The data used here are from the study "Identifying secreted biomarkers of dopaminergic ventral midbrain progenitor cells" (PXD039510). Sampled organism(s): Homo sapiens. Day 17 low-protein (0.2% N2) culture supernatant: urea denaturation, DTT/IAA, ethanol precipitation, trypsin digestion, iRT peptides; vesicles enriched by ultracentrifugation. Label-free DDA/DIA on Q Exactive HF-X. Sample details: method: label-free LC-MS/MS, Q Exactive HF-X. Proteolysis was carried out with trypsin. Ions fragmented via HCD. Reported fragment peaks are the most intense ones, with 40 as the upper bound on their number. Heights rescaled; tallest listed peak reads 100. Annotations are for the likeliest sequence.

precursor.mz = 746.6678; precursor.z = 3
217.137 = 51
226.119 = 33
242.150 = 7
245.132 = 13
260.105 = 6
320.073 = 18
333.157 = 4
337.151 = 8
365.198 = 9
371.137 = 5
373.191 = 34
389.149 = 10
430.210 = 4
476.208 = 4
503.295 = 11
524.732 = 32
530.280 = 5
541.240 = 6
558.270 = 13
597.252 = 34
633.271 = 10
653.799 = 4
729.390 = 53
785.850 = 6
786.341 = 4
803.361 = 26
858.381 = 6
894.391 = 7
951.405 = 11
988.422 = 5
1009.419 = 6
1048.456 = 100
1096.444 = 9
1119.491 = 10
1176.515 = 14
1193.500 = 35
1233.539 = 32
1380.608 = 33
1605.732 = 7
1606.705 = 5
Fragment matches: 503.295 -> y4, 729.390 -> y6, 365.198 -> y6++, 951.405 -> y7, 476.208 -> y7++, 1048.456 -> y8, 524.732 -> y8++, 1176.515 -> y10, 1233.539 -> y11, 1380.608 -> y12, 1605.732 -> y14, 803.361 -> y14++, 245.132 -> b2, 373.191 -> b3, 633.271 -> b5, 858.381 -> b7, 1119.491 -> b10, 988.422 -> b8-NH3, 217.137 -> a2, 226.119 -> PQ internal, 242.150 -> IQ internal, 260.105 -> QM internal, 320.073 -> PC[Cysteinyl] internal, 333.157 -> QFG internal, 371.137 -> QME-H2O internal, 389.149 -> QME internal, 430.210 -> PQFG internal, 558.270 -> PQFGGA internal
Ranking:
#1 MIQMEPQFGGAPC[Cysteinyl]PETVQR, probability 0.90
PTMs: cysteinylation on C13
Chemical formula: C93H148N26O30S4
Monoisotopic mass: 2236.9738 Da
Precursor mass error: +3.5 ppm
Intensity explained: 81%
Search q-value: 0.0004
Source protein: Spondin-1 (SPON1, Q9HCB6)
Residues: 694-712
Neutral mass: 2236.982 Da